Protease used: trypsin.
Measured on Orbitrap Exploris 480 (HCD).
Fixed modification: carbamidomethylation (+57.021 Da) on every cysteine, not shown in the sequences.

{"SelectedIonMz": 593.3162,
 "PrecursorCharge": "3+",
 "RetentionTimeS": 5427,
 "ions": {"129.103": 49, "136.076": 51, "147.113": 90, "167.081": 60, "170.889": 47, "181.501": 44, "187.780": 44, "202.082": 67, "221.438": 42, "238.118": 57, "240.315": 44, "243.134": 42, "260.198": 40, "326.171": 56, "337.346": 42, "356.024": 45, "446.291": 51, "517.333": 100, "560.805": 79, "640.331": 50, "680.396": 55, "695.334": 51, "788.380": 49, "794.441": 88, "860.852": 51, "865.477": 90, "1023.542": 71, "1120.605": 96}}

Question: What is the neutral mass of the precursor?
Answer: In daltons, 1776.927, from (m/z − 1.00728) × 3.

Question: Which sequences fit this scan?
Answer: NSLETLPSAANYGSLLK, 99%

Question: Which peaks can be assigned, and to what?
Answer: 517.333 = y5; 1120.605 = y11; 147.113 = y1; 865.477 = y8; 794.441 = y7; 560.805 = y11^2; 1023.542 = y10; 202.082 = b2; 680.396 = y6; 136.076 = Imm-Y; 640.331 = b6-H2O; 129.103 = y1-H2O; 243.134 = int LE; 260.198 = y2

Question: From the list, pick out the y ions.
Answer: y1, y2, y5, y6, y7, y8, y10 and y11.